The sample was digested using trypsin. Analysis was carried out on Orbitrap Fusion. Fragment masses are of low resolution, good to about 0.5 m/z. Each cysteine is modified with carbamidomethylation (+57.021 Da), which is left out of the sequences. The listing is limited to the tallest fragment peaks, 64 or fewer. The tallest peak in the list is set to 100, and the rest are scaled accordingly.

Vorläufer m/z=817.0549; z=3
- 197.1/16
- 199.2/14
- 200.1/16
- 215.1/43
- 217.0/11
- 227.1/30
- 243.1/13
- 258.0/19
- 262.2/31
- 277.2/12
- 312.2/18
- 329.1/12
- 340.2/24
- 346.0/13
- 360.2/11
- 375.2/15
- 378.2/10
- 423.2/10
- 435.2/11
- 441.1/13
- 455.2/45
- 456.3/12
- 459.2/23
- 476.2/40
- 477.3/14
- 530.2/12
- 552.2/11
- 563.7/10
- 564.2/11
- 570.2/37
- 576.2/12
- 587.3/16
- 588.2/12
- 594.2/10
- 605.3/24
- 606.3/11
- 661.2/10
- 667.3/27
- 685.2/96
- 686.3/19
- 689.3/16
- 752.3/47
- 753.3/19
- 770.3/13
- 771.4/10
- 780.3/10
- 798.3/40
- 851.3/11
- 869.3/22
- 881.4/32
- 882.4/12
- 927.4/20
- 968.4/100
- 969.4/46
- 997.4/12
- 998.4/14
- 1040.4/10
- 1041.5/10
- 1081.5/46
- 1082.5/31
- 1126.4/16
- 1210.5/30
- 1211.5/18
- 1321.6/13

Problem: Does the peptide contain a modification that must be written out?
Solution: No, there is none to report.

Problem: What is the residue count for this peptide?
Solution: Residues: 21.

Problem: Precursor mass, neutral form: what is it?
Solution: A neutral mass of 2448.143 Da follows from (m/z − 1.00728) × 3.

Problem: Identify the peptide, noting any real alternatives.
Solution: {"ELPELDDDLAQEISEFETIDK": 0.99}

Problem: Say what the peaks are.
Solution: 262.2 is y2; 375.2 is y3; 476.2 is y4; 605.3 is y5; 752.3 is y6; 881.4 is y7; 968.4 is y8; 1081.5 is y9; 1210.5 is y10; 243.1 is b2; 340.2 is b3; 927.4 is b8; 1040.4 is b9; 685.2 is b12^2+; 459.2 is y4-NH3; 587.3 is y5-H2O; 1321.6 is y11-NH3; 564.2 is b5-H2O; 215.1 is a2; 312.2 is a3; 477.3 is y4 M+1; 606.3 is y5 M+1; 753.3 is y6 M+1; 882.4 is y7 M+1; 969.4 is y8 M+1; 1082.5 is y9 M+1; 1211.5 is y10 M+1

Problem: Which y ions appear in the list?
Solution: y2, y3, y4, y5, y6, y7, y8, y9 and y10.

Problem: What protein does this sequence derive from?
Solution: Trigger factor (tig, Q118P4), residues 259 to 279.

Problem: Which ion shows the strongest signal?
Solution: Assignment for m/z 968.4: y8, i.e. the last 8 residues (SEFETIDK), charge 1+.

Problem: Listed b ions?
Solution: b2, b3, b8, b9 and b12.